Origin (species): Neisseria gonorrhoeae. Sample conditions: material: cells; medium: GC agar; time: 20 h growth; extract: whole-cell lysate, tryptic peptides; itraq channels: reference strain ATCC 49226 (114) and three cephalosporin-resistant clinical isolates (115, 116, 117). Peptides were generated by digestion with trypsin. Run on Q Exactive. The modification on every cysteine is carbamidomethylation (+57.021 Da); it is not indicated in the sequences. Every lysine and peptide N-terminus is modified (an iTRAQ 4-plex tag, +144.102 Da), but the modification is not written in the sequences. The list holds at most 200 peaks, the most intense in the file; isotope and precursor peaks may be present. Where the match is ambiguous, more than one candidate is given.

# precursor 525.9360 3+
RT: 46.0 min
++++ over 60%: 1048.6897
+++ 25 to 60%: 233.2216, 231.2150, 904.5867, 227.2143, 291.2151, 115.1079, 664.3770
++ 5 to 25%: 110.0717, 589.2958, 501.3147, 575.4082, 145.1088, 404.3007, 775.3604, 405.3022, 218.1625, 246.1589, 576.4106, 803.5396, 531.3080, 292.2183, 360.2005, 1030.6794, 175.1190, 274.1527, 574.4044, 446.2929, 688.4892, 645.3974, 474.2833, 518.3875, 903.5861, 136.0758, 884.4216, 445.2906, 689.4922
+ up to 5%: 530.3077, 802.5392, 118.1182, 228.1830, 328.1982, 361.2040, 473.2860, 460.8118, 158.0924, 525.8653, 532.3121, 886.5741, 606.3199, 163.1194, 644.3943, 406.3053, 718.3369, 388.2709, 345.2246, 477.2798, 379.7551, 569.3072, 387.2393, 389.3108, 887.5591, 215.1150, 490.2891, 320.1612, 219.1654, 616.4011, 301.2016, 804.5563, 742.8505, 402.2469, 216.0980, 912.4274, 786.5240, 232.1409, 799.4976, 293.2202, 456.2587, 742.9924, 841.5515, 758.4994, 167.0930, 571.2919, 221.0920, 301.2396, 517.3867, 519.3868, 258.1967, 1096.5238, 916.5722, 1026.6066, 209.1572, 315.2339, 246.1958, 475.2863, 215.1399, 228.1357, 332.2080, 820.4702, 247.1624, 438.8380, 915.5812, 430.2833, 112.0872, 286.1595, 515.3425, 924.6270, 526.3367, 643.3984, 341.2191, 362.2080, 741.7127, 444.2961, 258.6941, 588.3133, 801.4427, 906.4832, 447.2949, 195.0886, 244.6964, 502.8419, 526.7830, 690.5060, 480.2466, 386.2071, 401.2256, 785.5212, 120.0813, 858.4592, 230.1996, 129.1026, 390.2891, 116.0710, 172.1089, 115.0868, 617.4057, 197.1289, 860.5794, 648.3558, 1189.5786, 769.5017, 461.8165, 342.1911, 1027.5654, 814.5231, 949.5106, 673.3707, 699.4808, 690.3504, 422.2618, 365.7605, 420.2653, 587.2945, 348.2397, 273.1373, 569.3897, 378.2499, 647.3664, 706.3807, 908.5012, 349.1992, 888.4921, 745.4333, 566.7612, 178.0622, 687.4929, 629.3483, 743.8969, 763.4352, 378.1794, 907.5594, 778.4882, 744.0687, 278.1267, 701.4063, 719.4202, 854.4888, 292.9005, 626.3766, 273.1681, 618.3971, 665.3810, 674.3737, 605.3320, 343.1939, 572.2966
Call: ELSDEGHYGVLGR [0.99]
Mods: only the fixed ones | Molecular formula: C65[13C]3H106N19[15N]O23 | Calculated monoisotopic mass: 1574.7811 Da | Mass error: +3.2 ppm | Intensity explained: 25% | Bonds covered: 11 of 12 | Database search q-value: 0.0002 | Neutral mass: 1574.786 Da | Order not fixed by the main ion series: S3-D4
Assigned peaks: 175.1190 = y1 +R; 232.1409 = y2 +G; 345.2246 = y3 +L; 444.2961 = y4 +V; 501.3147 = y5 +G; 664.3770 = y6 +Y; 801.4427 = y7 +H; 401.2256 = y7^2; 858.4592 = y8 +G; 274.1527 = b1 +E; 387.2393 = b2 +L; 589.2958 = b4 +SD; 718.3369 = b5 +E; 775.3604 = b6 +G; 912.4274 = b7 +H; 566.7612 = b9^2 +YG; 158.0924 = y1-NH3; 215.1150 = y2-NH3; 328.1982 = y3-NH3; 456.2587 = b3-H2O; 246.1589 = a1; 884.4216 = a7; 320.1612 = internal YGV; 110.0717 = immonium H; 112.0872 = immonium R-NH3; 136.0758 = immonium Y; 145.1088 = tag ion; 115.1079 = reporter; 247.1624 = a1 iso1; 665.3810 = y6 iso1